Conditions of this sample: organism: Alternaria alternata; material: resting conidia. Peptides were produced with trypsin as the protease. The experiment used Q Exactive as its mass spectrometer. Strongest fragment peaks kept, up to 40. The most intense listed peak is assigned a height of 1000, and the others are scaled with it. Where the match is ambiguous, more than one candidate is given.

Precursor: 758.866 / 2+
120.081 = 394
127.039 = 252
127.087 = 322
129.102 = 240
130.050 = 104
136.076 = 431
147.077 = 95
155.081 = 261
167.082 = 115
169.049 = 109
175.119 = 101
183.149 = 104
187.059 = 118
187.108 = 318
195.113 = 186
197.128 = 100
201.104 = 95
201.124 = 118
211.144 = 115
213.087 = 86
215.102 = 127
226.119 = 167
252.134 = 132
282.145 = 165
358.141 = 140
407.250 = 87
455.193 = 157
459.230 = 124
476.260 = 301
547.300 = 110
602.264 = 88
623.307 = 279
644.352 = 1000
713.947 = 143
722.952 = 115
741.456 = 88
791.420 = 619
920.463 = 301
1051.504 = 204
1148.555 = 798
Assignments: 644.35 y6, 1148.56 y10, 791.42 y7, 120.08 F immonium, 127.09 int(GP-CO), 187.11 a2, 476.26 y4, 920.46 y8, 623.31 y11²⁺, 155.08 int(GP), 1051.50 y9, 195.11 int(PP), 455.19 int(PPME), 358.14 int(PME), 252.13 int(GPP), 215.10 b2, 547.30 y5, 175.12 y1, 602.26 int(PPMEF)
Top candidate: DVGPPMEFPAPFGR (firm, 99%)
Mods: none
Chemical formula: C70H101N17O19S
Intensity explained: 66%
Bond coverage: 10 of 13
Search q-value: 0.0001
Source protein: ATP citrate synthase (AA0117_g249, A0A177DSJ7)